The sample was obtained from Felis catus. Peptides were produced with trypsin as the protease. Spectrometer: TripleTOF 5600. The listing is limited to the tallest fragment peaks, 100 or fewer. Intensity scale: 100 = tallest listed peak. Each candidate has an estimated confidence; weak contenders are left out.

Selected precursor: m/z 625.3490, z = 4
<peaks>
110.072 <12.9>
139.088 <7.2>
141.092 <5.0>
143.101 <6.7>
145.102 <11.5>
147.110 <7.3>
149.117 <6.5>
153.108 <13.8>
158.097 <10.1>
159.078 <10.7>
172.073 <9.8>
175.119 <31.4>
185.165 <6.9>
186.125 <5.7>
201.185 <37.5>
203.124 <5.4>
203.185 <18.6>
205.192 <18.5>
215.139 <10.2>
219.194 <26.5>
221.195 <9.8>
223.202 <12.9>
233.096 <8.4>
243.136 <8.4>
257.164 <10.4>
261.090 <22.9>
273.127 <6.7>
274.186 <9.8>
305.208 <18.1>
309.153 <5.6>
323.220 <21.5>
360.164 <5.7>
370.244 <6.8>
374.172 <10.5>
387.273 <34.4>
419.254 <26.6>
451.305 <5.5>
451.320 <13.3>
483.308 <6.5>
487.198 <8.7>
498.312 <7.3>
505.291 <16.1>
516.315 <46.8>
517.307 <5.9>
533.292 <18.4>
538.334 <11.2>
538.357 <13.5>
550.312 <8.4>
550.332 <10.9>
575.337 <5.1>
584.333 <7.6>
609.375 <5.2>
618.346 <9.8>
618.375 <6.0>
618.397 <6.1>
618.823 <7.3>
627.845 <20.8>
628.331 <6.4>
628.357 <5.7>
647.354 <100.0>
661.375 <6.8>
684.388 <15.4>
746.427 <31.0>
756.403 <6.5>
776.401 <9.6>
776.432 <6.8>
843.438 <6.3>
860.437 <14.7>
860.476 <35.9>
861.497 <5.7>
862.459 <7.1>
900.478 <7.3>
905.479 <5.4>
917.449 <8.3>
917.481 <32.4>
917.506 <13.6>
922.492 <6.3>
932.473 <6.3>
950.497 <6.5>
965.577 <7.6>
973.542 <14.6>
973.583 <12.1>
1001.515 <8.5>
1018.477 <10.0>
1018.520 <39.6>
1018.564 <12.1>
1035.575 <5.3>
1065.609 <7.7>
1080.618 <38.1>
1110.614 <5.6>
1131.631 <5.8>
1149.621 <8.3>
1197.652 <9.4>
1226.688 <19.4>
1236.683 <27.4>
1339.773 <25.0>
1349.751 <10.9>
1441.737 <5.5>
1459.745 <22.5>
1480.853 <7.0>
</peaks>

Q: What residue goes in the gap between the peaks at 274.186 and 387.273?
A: The observed gap, 113.087, agrees with the residue mass of leucine or isoleucine (L/I), 113.084.

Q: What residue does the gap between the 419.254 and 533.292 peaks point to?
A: The interval measures 114.038 and matches asparagine (N), residue mass 114.043.

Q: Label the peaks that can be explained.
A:
159.078: internal TG
172.073: internal GN
175.119: y1
215.139: internal LT
233.096: internal ME-CO
257.164: y2-NH3
261.090: internal ME
274.186: y2
370.244: y3-NH3
374.172: internal MEL
387.273: y3
419.254: b1
483.308: b3++
498.312: y4-H2O
516.315: y4
533.292: b2
575.337: b5-H2O++
584.333: b5++
627.845: b6++
647.354: y5
684.388: b7++
746.427: y6
843.438: y7-NH3
860.476: y7
900.478: y8-NH3
917.481: y8
917.506: b12-H2O++
1001.515: y9-NH3
1018.520: y9
1080.618: b4
1131.631: y10
1226.688: y11-H2O
1236.683: b6-H2O
1349.751: b7-H2O
1480.853: b8

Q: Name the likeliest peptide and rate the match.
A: [iTRAQ8plex]-NNK[iTRAQ8plex]DSSLLTGNVMELVR (secure)

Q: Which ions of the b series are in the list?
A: b1, b2, b3, b4, b5, b6, b7 and b8.

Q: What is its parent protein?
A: Fibrinogen alpha chain (FGA, A0ABI7Z0H7), residues 98 to 114.

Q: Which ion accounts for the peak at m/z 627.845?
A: The annotation at m/z 627.845 is b6++, which stands for the first 6 residues (NNKDSS), charge 2+.

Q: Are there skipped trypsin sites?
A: The enzyme failed to cut after K3, giving a count of 1.